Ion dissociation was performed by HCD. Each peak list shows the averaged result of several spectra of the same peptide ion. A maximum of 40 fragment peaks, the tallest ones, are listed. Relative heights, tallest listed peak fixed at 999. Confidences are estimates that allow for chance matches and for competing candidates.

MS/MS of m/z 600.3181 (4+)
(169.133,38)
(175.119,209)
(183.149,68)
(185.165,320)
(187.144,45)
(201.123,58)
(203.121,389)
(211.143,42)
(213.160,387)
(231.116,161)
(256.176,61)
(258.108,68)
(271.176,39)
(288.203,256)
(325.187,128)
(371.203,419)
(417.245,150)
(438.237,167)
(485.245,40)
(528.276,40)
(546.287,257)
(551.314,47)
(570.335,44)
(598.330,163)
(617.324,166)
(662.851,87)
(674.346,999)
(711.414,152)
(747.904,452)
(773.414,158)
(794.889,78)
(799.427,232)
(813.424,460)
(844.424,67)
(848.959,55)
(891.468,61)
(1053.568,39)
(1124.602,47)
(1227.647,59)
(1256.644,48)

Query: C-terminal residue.
R = arginine.

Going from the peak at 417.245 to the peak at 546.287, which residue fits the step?
The peaks are 129.042 apart, matching glutamate (E) with residue mass 129.043.

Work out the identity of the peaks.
{"y(1)": 175.119, "y(2)": 288.203, "y(3)": 417.245, "y(4)": 546.287, "y(5)": 617.324, "y(6)": 674.346, "y(7)": 773.414, "y(14)²⁺": 794.889, "y(15)²⁺": 844.424, "b(2)": 256.176, "b(3)": 371.203, "b(5)": 485.245, "b(6)": 598.330, "b(7)": 711.414, "b(10)": 1053.568, "b(12)²⁺": 662.851, "b(14)²⁺": 747.904, "b(15)²⁺": 813.424, "b(17)²⁺": 891.468, "y(2)-NH3": 271.176, "y(4)-H2O": 528.276, "a(6)": 570.335, "int LV-CO": 185.165, "int MV-CO": 203.121, "int LV": 213.160, "int MV": 231.116, "int GAE": 258.108}

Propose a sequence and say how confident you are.
  RVN(deam)GGLLVQDRDLGMVGAEELR (confidence 0.99)

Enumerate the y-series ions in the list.
y1, y2, y3, y4, y5, y6, y7, y14 and y15.